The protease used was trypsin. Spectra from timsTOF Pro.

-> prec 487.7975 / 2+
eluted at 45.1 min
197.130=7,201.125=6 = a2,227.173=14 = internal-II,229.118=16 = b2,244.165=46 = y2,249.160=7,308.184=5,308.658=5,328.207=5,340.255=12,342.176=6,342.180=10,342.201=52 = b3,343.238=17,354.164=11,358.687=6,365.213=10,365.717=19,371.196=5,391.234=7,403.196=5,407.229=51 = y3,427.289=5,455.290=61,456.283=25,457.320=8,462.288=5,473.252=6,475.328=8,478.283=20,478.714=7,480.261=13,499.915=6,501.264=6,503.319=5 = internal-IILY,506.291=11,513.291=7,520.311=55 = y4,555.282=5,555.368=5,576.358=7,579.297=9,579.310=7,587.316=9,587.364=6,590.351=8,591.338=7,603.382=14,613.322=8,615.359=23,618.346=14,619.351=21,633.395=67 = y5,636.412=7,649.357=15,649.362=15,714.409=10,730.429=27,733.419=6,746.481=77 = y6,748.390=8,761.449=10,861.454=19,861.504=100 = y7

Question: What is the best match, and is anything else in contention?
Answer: IDIILYPK [secure]

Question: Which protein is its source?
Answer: Lipoprotein (CE91St7_00240, A0A4R4GFG6), residues 96 to 103 (not unique: other genes encoding it, 1).